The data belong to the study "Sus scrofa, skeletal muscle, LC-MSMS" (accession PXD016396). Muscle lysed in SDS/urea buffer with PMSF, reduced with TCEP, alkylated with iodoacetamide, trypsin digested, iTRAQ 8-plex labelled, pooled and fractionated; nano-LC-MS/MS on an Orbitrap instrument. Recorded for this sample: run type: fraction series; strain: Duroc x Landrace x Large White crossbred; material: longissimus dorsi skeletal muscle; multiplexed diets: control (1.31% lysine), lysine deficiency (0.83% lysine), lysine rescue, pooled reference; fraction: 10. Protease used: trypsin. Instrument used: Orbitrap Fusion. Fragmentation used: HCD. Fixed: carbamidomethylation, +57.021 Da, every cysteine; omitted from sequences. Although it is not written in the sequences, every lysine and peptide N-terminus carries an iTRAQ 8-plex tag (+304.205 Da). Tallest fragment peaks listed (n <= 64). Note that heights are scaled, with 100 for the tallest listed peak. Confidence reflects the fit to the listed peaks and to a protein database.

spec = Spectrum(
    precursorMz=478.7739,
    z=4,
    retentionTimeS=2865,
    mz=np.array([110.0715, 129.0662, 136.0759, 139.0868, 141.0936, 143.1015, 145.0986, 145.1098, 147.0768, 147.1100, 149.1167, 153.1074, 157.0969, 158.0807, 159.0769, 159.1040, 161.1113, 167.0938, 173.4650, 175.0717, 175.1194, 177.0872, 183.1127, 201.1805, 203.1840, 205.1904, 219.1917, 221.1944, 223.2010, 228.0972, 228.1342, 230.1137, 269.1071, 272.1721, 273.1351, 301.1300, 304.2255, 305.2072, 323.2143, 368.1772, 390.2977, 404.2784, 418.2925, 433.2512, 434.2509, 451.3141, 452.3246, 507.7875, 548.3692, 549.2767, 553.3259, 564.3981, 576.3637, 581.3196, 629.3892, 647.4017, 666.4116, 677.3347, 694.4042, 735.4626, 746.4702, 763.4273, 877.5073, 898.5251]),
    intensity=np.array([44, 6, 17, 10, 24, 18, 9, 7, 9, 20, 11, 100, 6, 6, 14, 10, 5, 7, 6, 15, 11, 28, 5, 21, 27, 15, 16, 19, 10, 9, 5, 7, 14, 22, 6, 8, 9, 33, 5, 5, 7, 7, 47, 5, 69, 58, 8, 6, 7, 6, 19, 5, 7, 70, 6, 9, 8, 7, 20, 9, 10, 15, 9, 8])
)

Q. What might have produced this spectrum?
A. {"LTGAVMHYGNLK": 0.99}

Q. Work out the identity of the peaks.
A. 110.0715 [immonium H], 136.0759 [immonium Y], 228.1342 [internal-GAV], 230.1137 [internal-TGA], 390.2977 [a1], 418.2925 [b1], 451.3141 [y1], 507.7875 [b7++], 548.3692 [a3], 564.3981 [y2], 576.3637 [b3], 629.3892 [b4-H2O], 647.4017 [b4], 735.4626 [y4], 746.4702 [b5], 877.5073 [b6], 898.5251 [y5]

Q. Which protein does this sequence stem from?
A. Myosin-2 (MYH2, Q9TV63), residues 355 to 366 (shared; other genes: 5).